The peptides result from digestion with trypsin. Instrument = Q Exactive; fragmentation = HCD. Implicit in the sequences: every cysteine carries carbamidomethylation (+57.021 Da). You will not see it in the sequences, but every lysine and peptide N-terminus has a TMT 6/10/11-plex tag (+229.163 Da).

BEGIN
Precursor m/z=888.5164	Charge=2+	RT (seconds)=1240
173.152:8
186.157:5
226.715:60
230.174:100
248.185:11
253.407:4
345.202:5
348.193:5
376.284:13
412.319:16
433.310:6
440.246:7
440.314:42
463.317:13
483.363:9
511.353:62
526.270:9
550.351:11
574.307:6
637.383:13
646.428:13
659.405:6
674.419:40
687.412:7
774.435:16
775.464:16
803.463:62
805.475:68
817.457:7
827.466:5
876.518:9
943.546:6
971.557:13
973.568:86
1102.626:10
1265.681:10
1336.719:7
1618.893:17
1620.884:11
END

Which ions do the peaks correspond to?
| m/z | ion |
|---|---|
| 376.284 | y1 +K |
| 463.317 | y2 +S |
| 550.351 | y3 +S |
| 637.383 | y4 +S |
| 805.475 | y6 +PA |
| 876.518 | y7 +A |
| 973.568 | y8 +P |
| 1265.681 | y10 +YE |
| 1336.719 | y11 +A |
| 440.314 | b2 +PL |
| 511.353 | b3 +A |
| 674.419 | b4 +Y |
| 803.463 | b5 +E |
| 971.557 | b7 +PA |
| 412.319 | a2 |
| 483.363 | a3 |
| 646.428 | a4 |
| 775.464 | a5 |
| 348.193 | internal LAY |
| 230.174 | cleaved tag |

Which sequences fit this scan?
PLAYEPAPASSSK (0.99)

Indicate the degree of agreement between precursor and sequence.
The calculated m/z comes out at 888.5008, for an error of +17.5 ppm.